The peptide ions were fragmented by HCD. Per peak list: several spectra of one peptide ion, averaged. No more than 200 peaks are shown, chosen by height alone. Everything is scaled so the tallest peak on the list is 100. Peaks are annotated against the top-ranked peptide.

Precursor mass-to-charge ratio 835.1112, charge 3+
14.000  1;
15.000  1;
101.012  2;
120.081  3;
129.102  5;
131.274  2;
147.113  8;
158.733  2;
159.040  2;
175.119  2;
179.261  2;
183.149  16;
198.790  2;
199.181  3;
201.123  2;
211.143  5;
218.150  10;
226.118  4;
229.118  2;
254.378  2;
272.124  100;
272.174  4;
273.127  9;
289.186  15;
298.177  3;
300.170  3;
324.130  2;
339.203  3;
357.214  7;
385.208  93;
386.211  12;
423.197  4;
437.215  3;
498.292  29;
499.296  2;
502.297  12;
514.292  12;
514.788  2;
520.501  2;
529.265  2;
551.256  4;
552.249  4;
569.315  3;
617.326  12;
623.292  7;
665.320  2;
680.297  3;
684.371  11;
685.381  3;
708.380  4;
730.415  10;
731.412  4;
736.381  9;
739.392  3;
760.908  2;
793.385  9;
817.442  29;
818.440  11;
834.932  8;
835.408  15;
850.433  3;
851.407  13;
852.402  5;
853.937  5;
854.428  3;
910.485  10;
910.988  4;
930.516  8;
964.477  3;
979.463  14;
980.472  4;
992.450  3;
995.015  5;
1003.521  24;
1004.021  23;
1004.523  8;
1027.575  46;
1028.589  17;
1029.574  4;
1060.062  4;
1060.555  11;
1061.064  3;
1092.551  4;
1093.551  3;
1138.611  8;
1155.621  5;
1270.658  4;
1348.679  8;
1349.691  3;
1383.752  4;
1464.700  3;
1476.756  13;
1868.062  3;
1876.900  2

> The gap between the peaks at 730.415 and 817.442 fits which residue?
The gap equals 87.027 and corresponds to serine (S), which has a residue mass of 87.032.

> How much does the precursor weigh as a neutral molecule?
2502.312 Da [(m/z − 1.00728) × 3].

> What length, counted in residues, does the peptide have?
22 residues long.

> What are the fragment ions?
129.102: y1-18, 147.113: y1, 159.040: b1, 183.149: internal PL-28, 201.123: y2-17, 211.143: internal PL, 218.150: y2, 226.118: internal QP, 229.118: internal LD, 272.124: b2, 272.174: internal IW-28, 273.127: b2 iso1, 289.186: y3, 298.177: internal PLS, 300.170: internal IW, 324.130: internal EGH, 339.203: internal QPL, 357.214: a3, 385.208: b3, 386.211: b3 iso1, 423.197: internal GHLD, 437.215: internal LEGH, 498.292: b4, 499.296: b4 iso1, 502.297: y5, 514.292: y10^2, 514.788: y10^2 iso1, 569.315: y11-18^2, 617.326: y6, 684.371: b5, 685.381: b5 iso1, 730.415: y7, 731.412: y7 iso1, 760.908: y14^2, 817.442: y8, 818.440: y8 iso1, 853.937: y16^2, 854.428: y16^2 iso1, 910.485: y17^2, 910.988: y17^2 iso1, 930.516: y9, 995.015: y18-17^2, 1003.521: y18^2, 1004.021: y18^2 iso1, 1004.523: y18^2 iso2, 1027.575: y10, 1028.589: y10 iso1, 1060.062: y19^2, 1138.611: y11-17, 1270.658: y12, 1348.679: b11, 1349.691: b11 iso1, 1383.752: y13, 1476.756: b12

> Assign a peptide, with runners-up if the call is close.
{"(+43.01)-DLLIWLEGHLDQPLSLDNVAAK": "very strong, 99%"}

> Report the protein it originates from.
Right origin-binding protein (rob, P0ACI0), residues 9 to 30.

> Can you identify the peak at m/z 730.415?
m/z 730.415 is y7: the last 7 residues (LDNVAAK), charge 1+.

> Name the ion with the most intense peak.
The annotation at m/z 272.124 is b2, which stands for the first 2 residues (DL), charge 1+.

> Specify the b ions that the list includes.
b1, b2, b3, b4, b5, b11 and b12.